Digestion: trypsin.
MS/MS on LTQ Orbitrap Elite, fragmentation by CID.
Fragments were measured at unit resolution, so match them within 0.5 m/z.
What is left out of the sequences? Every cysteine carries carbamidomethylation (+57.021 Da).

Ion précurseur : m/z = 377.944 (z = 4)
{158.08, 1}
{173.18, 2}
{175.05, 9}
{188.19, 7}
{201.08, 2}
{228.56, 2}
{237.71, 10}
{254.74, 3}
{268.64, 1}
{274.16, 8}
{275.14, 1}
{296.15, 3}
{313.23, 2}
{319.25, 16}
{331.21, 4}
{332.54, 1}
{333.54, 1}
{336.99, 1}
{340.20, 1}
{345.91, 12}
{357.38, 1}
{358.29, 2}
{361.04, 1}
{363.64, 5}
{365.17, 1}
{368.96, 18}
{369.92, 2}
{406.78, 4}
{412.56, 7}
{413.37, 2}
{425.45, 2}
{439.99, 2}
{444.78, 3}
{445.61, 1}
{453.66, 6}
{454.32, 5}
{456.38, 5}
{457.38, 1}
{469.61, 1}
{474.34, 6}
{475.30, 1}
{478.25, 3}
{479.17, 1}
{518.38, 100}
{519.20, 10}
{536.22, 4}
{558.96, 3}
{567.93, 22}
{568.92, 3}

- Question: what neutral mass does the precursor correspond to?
  The expression (m/z − 1.00728) × 4 evaluates to 1507.747 Da.

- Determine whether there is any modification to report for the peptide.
  Negative.

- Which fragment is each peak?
  175.05 -> y1 +R, 274.16 -> y2 +V, 474.34 -> y4 +VT, 237.71 -> y4(2+), 536.22 -> b4, 453.66 -> b8(2+), 518.38 -> b9(2+) +E, 345.91 -> b9(3+), 567.93 -> b10(2+) +V, 475.30 -> y4 iso1

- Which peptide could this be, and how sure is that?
  RQNHPESGEVTVR [near certain]